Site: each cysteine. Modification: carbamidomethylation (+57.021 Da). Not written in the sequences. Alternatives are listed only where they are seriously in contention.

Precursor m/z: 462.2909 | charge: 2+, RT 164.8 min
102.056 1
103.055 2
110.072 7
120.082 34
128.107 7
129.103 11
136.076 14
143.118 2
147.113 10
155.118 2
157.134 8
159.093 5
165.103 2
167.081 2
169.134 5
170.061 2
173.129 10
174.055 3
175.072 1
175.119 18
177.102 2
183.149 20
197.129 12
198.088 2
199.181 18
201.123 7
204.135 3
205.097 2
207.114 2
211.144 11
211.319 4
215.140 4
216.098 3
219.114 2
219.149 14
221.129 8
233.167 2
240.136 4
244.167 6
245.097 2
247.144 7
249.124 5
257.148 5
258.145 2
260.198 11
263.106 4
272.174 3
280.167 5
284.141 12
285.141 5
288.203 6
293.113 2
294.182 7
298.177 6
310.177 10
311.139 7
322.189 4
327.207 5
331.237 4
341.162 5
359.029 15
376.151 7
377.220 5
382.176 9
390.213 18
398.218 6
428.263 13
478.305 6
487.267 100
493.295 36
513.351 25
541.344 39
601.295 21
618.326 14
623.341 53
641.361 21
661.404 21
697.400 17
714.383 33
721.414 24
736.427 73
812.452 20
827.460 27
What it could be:
  LIPLPWGK (prob. 0.95)
PTMs: none | Chemical formula: C47H74N10O9 | Theoretical neutral mass: 922.5640 Da | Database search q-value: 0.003
What each peak is:
  129.10 y1-H2O
  147.11 y1
  159.09 imm(W)
  199.18 a2
  204.14 y2
  390.21 y3
  487.27 y4
  697.40 y6

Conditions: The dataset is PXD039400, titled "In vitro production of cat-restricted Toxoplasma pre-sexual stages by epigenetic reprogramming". The study's record names Homo sapiens and Toxoplasma gondii RH. Sample conditions: strain: RH AP2XII-1 mAID / AP2XI-2 mAID; material: infected human foreskin fibroblast cells; genotype: AP2XII-1 and AP2XI-2 conditional double knockdown (auxin-inducible degron); treatment: indole-3-acetic acid (AP2 depletion); time: 48 h; medium: DMEM with 10% fetal bovine serum. The sample was digested using trypsin. The instrument in this experiment was Q Exactive HF.